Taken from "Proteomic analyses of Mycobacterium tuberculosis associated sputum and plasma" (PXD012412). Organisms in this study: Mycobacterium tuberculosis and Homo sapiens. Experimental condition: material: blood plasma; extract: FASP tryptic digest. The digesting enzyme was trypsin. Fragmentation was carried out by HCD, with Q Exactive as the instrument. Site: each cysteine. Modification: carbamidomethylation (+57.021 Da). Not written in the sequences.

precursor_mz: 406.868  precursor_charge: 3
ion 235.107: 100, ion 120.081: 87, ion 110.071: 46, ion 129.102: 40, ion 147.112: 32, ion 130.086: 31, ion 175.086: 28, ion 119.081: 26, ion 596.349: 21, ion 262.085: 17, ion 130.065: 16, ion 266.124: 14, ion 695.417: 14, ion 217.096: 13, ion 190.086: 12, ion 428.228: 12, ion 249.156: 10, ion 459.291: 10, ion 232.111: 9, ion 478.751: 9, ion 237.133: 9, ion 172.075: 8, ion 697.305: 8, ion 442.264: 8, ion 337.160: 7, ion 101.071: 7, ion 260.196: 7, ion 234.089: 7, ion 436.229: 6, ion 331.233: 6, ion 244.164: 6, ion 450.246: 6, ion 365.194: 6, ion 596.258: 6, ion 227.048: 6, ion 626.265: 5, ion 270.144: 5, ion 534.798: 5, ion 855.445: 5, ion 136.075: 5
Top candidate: DFTCVHQALK - confident, 99%
Modifications: only the fixed ones
Chemical formula: C53H83N15O16S
Intensity explained: 75%
Cleavages seen: 8 of 9
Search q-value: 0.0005
Precursor neutral mass: 1217.582 Da
Order taken from the database: D1-F2
Assignments: y1 = 147.11, y2 = 260.20, y3 = 331.23, y4 = 459.29, y5 = 596.35, y6 = 695.42, y7 = 855.45, y7^2 = 428.23, y8^2 = 478.75, y1-18 = 129.10, y1-17 = 130.09, y4-17 = 442.26, a2 = 235.11, int(TC-28) = 234.09, int(VH) = 237.13, int(TC) = 262.09, int(HQ) = 266.12, int(HQA) = 337.16, int(VHQ) = 365.19, int(VHQA) = 436.23, int(HQAL) = 450.25, imm Q = 101.07, imm H = 110.07, imm F = 120.08